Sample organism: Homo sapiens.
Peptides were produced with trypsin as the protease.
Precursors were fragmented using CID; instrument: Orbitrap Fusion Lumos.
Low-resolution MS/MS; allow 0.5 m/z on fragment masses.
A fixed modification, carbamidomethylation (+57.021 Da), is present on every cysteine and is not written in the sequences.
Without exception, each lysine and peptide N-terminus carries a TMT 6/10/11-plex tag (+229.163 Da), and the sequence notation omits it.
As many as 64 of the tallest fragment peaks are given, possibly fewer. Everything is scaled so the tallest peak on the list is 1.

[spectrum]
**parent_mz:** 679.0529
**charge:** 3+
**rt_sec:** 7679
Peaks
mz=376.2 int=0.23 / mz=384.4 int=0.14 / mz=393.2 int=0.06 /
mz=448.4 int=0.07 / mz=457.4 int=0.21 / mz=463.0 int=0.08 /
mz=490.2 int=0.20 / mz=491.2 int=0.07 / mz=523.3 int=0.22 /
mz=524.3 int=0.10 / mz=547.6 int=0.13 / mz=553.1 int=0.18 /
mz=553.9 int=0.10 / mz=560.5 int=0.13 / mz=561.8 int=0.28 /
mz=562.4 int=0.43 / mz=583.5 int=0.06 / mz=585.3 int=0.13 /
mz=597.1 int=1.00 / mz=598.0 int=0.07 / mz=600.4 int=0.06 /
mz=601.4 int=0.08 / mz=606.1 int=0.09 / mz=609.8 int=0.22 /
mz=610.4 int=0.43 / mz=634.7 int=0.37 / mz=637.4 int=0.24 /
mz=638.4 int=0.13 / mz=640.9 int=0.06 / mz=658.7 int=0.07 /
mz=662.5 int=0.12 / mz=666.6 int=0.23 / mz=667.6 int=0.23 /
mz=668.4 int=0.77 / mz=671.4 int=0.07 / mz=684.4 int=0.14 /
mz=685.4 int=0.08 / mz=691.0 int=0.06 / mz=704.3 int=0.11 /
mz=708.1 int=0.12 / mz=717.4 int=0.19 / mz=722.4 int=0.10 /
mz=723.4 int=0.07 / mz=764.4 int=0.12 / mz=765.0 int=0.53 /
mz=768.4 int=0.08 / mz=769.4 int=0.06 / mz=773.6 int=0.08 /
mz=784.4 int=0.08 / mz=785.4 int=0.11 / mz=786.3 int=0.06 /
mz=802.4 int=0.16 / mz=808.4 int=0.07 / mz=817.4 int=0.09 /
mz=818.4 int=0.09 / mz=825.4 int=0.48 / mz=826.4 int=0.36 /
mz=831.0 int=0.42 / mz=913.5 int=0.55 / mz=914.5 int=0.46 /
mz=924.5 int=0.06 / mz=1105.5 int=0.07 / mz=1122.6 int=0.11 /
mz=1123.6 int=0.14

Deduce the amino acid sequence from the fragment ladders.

Neutral precursor mass: 2034.137 Da, from m/z 679.0529 at charge 3+.

In the y series, reading runs from the C-terminus and begins at water plus a proton (19.018):
y1 376.2: +357.2 = K(+229.16)
y2 523.3: +147.1 = F
y3 637.4: +114.1 = N
y4 768.4: +131.0 = M
y5 825.4: +57.0 = G
y6 924.5: +99.1 = V
y8 1122.6: +198.1 = a gap (could be P + T, or V + V, in either order)
End of the y ladder to MH+: 912.5 = a gap, left open

The b-ion series, read from the N-terminus, with a start of 1.007 (one proton):
b? 585.3: +584.3 = a gap, left open
b? 684.4: +99.1 = V
b? 785.4: +101.0 = T
b? 913.5: +128.1 = Q

Partial sequence: [gap 584.3]VTQ[gap 198.1]VGMNFK.

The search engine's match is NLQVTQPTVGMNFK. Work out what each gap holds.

The gap of 584.3 is [+229.1629]-NLQ, calculated 584.349.
The gap of 198.1 is PT, calculated 198.100.
The whole peptide comes to 2034.134 Da, against 2034.137 measured.

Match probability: 0.99
Ion assignments: 376.2 y1; 457.4 b2 or b6++; 463.0 y6++; 523.3 y2; 524.3 y2 isotope; 561.8 y8++; 585.3 b3; 606.1 b9++; 634.7 b10++; 637.4 y3; 638.4 y3 isotope; 684.4 b4; 691.0 b11-H2O++; 768.4 y4; 785.4 b5; 786.3 b5 isotope; 808.4 y5-NH3; 825.4 y5; 913.5 b6; 924.5 y6; 1105.5 y8-NH3; 1122.6 y8